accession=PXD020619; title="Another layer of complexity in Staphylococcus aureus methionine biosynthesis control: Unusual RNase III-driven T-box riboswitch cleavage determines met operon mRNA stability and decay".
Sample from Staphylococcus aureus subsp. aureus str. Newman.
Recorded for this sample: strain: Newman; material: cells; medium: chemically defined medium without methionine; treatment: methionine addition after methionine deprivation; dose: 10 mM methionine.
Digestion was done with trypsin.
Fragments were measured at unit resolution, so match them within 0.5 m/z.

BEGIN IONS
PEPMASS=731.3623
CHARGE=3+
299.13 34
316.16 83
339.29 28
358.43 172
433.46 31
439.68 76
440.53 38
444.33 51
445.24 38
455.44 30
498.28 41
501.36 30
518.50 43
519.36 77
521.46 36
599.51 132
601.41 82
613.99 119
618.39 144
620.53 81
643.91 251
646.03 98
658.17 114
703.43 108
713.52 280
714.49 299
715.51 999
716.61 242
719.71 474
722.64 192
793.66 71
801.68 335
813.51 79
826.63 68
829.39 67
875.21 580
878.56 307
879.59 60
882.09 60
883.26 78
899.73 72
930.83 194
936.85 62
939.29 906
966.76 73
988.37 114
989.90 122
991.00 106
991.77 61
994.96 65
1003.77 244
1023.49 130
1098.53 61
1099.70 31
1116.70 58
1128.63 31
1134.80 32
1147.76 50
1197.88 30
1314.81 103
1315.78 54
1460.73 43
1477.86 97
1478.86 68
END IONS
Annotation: 316.16 [b2], 358.43 [y7²⁺], 444.33 [b3], 501.36 [y5-H2O], 519.36 [y5], 521.46 [y9²⁺], 601.41 [y6-NH3], 613.99 [y11²⁺], 618.39 [y6], 658.17 [b10²⁺], 715.51 [y7], 716.61 [y7 M+1], 801.68 [y14²⁺], 875.21 [y15²⁺], 878.56 [y8], 879.59 [y8 M+1], 930.83 [b15²⁺], 939.29 [y16²⁺], 988.37 [b16²⁺], 1003.77 [y17²⁺], 1023.49 [b17²⁺], 1098.53 [y10], 1099.70 [y10 M+1], 1314.81 [b10], 1315.78 [b10 M+1], 1460.73 [b11-NH3], 1477.86 [b11], 1478.86 [b11 M+1]
Possible identities: {"WEQFFIDKGYYPVSVDAK": "99%"}
Mods: none | Elemental formula: C106H146N22O29 | Precursor mass error: +1.1 ppm | Explained intensity: 61% | Organism: Staphylococcus aureus | Order not shown by the fragments: F5-D7, S14-V15